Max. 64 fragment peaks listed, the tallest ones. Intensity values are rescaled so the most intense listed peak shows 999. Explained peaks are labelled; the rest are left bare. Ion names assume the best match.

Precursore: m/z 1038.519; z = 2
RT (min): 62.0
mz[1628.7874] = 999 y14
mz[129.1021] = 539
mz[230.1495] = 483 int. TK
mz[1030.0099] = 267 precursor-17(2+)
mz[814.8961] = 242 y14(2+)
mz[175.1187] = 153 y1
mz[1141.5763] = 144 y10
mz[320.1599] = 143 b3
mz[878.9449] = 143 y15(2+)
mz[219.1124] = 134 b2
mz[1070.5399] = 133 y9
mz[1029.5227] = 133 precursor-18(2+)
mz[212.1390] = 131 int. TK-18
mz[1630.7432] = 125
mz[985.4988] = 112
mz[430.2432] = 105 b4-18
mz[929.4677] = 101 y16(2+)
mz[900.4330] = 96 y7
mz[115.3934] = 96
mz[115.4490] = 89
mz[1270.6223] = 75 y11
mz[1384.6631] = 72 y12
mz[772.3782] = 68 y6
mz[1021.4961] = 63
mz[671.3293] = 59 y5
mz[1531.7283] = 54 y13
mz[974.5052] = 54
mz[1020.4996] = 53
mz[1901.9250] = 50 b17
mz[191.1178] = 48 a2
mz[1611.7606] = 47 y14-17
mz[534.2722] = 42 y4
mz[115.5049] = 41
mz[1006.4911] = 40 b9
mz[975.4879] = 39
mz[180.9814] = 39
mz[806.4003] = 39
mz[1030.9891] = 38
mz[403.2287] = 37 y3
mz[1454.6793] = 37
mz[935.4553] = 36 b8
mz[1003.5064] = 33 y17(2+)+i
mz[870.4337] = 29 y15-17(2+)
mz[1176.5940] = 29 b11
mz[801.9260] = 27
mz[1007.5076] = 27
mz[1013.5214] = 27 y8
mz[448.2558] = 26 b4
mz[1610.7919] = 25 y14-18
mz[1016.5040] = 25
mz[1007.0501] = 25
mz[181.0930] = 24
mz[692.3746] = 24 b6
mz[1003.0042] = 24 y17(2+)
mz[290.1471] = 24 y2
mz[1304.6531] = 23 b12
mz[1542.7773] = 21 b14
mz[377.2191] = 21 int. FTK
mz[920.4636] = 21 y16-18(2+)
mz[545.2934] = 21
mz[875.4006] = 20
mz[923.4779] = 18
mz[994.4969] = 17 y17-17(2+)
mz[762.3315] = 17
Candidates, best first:
1. AFTKPFNEAGIQTHMLDR (0.99)
Molecular formula: C92H142N26O27S
Calculated mass: 2075.0258 Da
Share of listed intensity explained: 74%
Bond coverage: 17 of 17
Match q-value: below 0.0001
Order taken from the database: none

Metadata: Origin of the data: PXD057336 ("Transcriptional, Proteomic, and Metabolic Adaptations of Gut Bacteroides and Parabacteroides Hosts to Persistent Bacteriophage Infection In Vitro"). Protease for the digest: trypsin. The fragmentation method was HCD, and the measurements were made on Orbitrap Exploris 480.